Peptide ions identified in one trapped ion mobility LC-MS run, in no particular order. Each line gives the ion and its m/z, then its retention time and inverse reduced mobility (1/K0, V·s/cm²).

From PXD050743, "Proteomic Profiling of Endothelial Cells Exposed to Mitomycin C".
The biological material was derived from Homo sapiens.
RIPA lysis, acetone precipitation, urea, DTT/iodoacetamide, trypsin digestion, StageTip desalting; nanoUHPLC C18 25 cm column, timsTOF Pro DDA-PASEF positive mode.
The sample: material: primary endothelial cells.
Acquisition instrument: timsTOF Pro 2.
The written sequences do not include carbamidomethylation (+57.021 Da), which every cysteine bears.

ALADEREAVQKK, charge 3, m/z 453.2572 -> 1/K0 0.751, RT 7.3 min
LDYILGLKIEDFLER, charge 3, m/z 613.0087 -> 1/K0 0.851, RT 60.6 min
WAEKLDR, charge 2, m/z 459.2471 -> 1/K0 0.814, RT 10.4 min
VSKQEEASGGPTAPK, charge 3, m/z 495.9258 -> 1/K0 0.828, RT 6.4 min
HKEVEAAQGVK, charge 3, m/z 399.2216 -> 1/K0 0.729, RT 5.7 min
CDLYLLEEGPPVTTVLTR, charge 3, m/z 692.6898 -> 1/K0 0.873, RT 44.5 min
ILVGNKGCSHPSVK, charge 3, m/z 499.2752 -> 1/K0 0.823, RT 8.7 min
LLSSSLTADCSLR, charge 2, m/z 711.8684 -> 1/K0 0.990, RT 28.5 min
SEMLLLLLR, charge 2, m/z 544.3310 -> 1/K0 0.886, RT 59.0 min
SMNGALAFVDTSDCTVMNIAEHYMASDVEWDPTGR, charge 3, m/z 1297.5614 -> 1/K0 1.168, RT 62.3 min
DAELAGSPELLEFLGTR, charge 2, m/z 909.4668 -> 1/K0 1.111, RT 59.4 min
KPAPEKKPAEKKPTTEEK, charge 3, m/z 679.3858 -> 1/K0 0.869, RT 5.1 min
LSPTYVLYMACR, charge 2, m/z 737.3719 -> 1/K0 1.017, RT 47.0 min
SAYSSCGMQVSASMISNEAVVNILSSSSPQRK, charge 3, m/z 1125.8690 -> 1/K0 1.253, RT 53.9 min
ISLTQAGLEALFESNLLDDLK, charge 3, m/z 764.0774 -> 1/K0 1.020, RT 63.4 min
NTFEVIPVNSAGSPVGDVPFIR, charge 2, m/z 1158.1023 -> 1/K0 1.246, RT 57.8 min
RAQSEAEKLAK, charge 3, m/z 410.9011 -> 1/K0 0.757, RT 6.1 min
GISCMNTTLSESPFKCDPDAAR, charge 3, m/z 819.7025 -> 1/K0 0.944, RT 32.8 min
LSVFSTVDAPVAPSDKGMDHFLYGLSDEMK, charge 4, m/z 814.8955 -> 1/K0 1.053, RT 56.3 min
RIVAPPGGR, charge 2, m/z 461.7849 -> 1/K0 0.831, RT 8.5 min
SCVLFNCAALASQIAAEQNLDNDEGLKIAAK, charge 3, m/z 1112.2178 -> 1/K0 1.162, RT 54.4 min
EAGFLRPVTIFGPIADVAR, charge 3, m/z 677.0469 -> 1/K0 0.952, RT 58.1 min
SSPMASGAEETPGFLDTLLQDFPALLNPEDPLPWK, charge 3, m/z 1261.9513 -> 1/K0 1.177, RT 64.2 min
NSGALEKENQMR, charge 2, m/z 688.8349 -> 1/K0 0.992, RT 7.4 min
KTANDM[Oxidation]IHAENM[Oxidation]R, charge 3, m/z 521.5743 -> 1/K0 0.844, RT 5.9 min
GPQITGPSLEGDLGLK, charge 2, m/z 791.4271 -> 1/K0 1.053, RT 41.3 min
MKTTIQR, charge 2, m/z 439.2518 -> 1/K0 0.793, RT 6.7 min
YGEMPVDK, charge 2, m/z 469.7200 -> 1/K0 0.803, RT 12.1 min
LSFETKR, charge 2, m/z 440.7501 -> 1/K0 0.787, RT 10.6 min
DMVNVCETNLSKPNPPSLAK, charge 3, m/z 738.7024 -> 1/K0 0.924, RT 30.5 min